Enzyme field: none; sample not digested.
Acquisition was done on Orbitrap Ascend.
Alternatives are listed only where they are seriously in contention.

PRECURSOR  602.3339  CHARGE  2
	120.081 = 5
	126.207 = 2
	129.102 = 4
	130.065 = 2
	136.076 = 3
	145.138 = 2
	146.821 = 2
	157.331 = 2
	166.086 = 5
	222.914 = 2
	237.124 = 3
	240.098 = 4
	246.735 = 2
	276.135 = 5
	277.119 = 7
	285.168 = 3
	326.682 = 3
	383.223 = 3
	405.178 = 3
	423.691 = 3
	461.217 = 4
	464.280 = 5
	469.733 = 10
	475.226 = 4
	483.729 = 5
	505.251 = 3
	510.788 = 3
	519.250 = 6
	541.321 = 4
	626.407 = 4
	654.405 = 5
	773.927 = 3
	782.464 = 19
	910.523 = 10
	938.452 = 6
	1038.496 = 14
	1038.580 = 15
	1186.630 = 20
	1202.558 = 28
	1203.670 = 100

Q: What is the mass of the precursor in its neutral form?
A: 1202.653 Da, obtained as 2 × (m/z − 1.00728).

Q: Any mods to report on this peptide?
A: None.

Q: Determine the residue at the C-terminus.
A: Residue: phenylalanine (F).

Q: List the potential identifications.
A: RQKQLQQQF (99%)

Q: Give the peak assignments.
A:
ion	m/z
b6	782.464
b8	1038.580
b7	910.523
y2-NH3	277.119
b5	654.405
y2-H2O	276.135
imm. F	120.081
y1	166.086
b4	541.321
a5	626.407
b8-H2O^2	510.788
b6-NH3^2	383.223
b2	285.168
y3-NH3	405.178

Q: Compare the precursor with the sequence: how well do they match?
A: We calculate m/z 602.3333, so the error is +1.0 ppm.

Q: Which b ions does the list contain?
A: b2, b4, b5, b6, b7 and b8.

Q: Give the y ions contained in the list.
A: y1.